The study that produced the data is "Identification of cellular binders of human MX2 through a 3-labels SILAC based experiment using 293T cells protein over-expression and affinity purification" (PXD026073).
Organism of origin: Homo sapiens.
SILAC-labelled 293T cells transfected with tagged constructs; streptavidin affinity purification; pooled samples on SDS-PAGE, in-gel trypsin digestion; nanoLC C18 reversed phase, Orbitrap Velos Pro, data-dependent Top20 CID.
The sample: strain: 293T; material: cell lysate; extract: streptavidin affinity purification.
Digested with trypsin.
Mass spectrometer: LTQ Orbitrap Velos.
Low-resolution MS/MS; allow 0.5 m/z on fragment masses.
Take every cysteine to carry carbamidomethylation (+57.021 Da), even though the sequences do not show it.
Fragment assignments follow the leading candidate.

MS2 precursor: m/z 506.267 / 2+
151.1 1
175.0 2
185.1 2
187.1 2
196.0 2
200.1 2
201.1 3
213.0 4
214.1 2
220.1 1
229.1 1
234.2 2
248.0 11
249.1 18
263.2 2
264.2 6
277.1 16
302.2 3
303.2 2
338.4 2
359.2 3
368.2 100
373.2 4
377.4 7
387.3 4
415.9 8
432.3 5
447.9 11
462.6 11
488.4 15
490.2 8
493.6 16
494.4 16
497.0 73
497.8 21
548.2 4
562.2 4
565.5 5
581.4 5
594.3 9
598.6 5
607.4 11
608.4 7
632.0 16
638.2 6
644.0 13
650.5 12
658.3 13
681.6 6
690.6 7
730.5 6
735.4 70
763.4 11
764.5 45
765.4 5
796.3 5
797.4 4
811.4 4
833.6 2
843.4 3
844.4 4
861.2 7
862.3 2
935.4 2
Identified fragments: y1 +K[+4.0251] 151.1; y2 +L 264.2; y3 +L 377.4; y4 +L 490.2; y5 +C 650.5; y6 +N 764.5; b2 +SC 248.0; b7 861.2; y3-H2O 359.2; b7-H2O 843.4; b7-NH3 844.4; precursor-H2O 2+ 497.0; y6 isotope 765.4; b7 isotope 862.3
Possible sequences: {"SCNCLLLK[+4.0251]": "near certain"}
Formula: C41H70[2H]4N12O13S2
Share of listed intensity explained: 28%
Bond coverage: 6 of 7
Source protein: Alpha-enolase (ENO1, P06733)
Protein positions: 336-343
Organism: Homo sapiens